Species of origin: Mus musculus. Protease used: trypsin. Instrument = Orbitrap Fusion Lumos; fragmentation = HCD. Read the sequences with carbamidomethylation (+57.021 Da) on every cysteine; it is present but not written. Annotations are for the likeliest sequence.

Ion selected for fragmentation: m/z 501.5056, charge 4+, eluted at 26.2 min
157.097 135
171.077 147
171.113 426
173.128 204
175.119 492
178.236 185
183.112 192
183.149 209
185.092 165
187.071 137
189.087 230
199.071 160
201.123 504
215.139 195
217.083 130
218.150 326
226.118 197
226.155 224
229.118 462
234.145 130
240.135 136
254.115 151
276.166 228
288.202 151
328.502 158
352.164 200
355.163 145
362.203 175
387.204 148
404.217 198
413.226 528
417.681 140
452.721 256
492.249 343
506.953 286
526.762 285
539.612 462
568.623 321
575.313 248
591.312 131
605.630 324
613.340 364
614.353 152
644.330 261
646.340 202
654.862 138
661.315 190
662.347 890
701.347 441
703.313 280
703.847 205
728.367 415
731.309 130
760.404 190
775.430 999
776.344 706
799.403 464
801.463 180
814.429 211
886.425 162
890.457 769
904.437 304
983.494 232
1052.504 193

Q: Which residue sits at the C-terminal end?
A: R, arginine.

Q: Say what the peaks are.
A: b2 (171.113); y1 (175.119); y2 (276.166); y9 3+ (328.502); y3 (413.226); y9 2+ (492.249); y10-H3PO4 2+ (526.762); y14 3+ (539.612); y15 3+ (568.623); y5 (613.340); y12-H3PO4 2+ (654.862); y12 2+ (703.847); y6 (728.367); y7 (799.403); y8 (886.425); y9 (983.494); y10-H3PO4 (1052.504)

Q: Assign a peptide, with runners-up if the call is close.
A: GLESPLKKS(ph)PSADSIHTR [95%]
Probable co-eluting peptide: LDLSNVQSK, 2+, precursor 502.27. Ions: b2 (229.118); y2 (234.145); y3 (362.203); y5 (575.313); y6 (662.347); y7 (775.430); y8 (890.457)